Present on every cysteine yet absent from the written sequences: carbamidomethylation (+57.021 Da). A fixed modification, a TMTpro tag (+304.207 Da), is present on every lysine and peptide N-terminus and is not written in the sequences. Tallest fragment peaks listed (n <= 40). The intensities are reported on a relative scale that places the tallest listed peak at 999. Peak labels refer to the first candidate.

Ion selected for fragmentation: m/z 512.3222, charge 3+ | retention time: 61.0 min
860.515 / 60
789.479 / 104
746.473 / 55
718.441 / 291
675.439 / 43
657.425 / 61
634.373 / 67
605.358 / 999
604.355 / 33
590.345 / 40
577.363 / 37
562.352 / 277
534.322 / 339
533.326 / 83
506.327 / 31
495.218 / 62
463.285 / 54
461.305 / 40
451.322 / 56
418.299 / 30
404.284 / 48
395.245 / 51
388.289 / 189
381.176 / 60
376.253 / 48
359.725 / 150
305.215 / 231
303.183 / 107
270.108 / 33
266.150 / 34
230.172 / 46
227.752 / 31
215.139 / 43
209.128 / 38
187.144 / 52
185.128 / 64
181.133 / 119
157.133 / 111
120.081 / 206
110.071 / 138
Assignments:
451.322  y1+ +K
562.352  y2+ +E(-18.01)
675.439  y3+ +L
746.473  y4+ +A
376.253  b1+ +A
463.285  b2+ +S
534.322  b3+ +A
605.358  b4+ +A
718.441  b5+ +L
789.479  b6+ +A
860.515  b7+ +A
657.425  y3-H2O+
506.327  a3+
577.363  a4+
157.133  internal AL-CO
185.128  internal AL
305.215  intact tag
Best candidate: ASAALAALE(-18.01)K
Confidence: probable
Mods: dehydration on E9
Explained intensity: 63%
Cleavages seen: 9 of 9
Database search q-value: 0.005
Observed mass: 1533.945 Da
Stretches of unproven order: none

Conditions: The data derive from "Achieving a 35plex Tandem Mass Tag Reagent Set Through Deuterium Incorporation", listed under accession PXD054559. The sample was taken from Homo sapiens. Sample conditions: material: cells. Protease used: trypsin. Tandem mass spectra were obtained by HCD.